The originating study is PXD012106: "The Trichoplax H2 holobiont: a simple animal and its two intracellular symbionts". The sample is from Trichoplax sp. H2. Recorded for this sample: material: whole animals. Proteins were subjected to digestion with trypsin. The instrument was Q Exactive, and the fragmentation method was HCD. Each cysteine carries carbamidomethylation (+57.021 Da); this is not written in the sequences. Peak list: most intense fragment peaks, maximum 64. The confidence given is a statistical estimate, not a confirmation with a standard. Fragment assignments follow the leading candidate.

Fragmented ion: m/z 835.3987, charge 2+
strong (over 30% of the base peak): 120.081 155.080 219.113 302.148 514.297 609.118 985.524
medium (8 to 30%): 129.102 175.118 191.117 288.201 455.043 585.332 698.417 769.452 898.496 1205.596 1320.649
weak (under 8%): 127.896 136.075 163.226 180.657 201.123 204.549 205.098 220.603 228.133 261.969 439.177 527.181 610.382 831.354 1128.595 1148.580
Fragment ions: 175.118 -> y1 +R, 288.201 -> y2 +L, 514.297 -> y4 +PE, 585.332 -> y5 +A, 698.417 -> y6 +L, 769.452 -> y7 +A, 898.496 -> y8 +E, 985.524 -> y9 +S, 1148.580 -> y10 +Y, 1320.649 -> y12 +DG, 219.113 -> b2 +FA, 191.117 -> a2, 120.081 -> imm(F), 136.075 -> imm(Y)
Candidate sequences:
1. FAMDGYSEALAPELR: 99%
Mods: none
Mass error: +0.7 ppm
Matched intensity: 53%
Backbone bonds with an ion: 11 of 14
Protein: Retinol dehydrogenase 8 (TRIADDRAFT_63470, B3RJC7)
Residues: 158-172
Precursor neutral mass: 1668.783 Da
Residues whose order the peaks leave open: F1-A2, D4-G5, P12-E13